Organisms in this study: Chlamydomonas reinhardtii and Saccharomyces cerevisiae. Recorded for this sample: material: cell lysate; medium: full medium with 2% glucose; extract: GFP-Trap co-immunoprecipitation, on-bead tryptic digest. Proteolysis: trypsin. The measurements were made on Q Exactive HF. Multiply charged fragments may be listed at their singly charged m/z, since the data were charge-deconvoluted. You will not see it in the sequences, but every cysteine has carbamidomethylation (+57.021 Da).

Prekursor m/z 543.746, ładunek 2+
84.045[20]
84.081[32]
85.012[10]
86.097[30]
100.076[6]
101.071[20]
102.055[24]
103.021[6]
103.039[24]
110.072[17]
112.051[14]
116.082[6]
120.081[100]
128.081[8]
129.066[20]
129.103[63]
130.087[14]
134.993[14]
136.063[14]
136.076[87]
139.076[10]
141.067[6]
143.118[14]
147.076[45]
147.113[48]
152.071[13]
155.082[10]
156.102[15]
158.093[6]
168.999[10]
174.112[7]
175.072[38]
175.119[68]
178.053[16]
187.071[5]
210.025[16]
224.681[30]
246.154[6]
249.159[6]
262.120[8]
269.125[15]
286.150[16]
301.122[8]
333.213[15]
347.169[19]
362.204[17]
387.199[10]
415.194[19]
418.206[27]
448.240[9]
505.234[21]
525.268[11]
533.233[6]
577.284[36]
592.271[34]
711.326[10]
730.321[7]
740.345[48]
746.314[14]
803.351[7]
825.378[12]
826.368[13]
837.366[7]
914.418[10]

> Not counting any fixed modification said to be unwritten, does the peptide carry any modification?
Modifications to report: none.

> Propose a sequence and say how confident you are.
1. FNNGEYSQK, probability 0.98

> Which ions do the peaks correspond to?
[(84.045, "immonium E-H2O"), (84.081, "immonium K-NH3"), (101.071, "immonium Q"), (102.055, "immonium E"), (120.081, "immonium F"), (129.103, "y1-H2O"), (130.087, "y1-NH3"), (136.076, "immonium Y"), (147.113, "y1"), (262.120, "b2"), (347.169, "y6-H2O++"), (362.204, "y3"), (525.268, "y4"), (711.326, "y6"), (825.378, "y7")]

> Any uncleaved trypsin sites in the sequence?
No site was missed.

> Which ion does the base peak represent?
Identity of m/z 120.081: immonium F - the immonium ion of phenylalanine.